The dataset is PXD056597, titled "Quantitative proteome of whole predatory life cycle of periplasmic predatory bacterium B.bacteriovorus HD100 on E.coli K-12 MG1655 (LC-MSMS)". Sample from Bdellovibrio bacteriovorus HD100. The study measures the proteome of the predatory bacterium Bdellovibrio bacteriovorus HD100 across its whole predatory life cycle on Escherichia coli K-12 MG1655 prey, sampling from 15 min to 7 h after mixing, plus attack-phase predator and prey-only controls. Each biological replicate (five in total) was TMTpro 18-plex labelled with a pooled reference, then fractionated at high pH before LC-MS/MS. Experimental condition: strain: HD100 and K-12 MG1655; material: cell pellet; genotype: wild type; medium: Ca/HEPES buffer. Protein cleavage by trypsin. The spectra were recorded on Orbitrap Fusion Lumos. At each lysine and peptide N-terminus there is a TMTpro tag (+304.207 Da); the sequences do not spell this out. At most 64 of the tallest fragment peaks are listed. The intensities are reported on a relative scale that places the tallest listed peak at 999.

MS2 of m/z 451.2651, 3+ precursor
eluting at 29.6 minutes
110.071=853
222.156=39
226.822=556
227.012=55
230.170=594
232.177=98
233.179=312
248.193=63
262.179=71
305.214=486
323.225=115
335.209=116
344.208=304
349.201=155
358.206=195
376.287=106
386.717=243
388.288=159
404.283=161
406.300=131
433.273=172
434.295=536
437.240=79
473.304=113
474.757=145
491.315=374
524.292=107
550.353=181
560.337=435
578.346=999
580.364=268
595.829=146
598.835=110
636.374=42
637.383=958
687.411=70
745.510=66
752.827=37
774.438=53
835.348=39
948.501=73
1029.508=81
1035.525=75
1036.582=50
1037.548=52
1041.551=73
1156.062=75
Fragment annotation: 580.364 [y2], 637.383 [y3], 774.438 [y4], 948.501 [y6], 474.757 [y6 2+], 404.283 [b1], 491.315 [b2], 578.346 [b3], 358.206 [b4 2+], 386.717 [b5 2+], 434.295 [y1-NH3], 473.304 [b2-H2O], 560.337 [b3-H2O], 349.201 [b4-H2O 2+], 376.287 [a1], 550.353 [a3], 110.071 [immonium H], 305.214 [intact tag]
What it could be:
1) VSSHGEK, probability 98%
Mods: only the fixed ones; Calculated mass: 1350.7753 Da; Mass error: -1.3 ppm; Bonds covered: 5 of 6; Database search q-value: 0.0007; Protein: FecR protein domain-containing protein (Bd3031, Q6MIW4); Order not fixed by the main ion series: E6-K7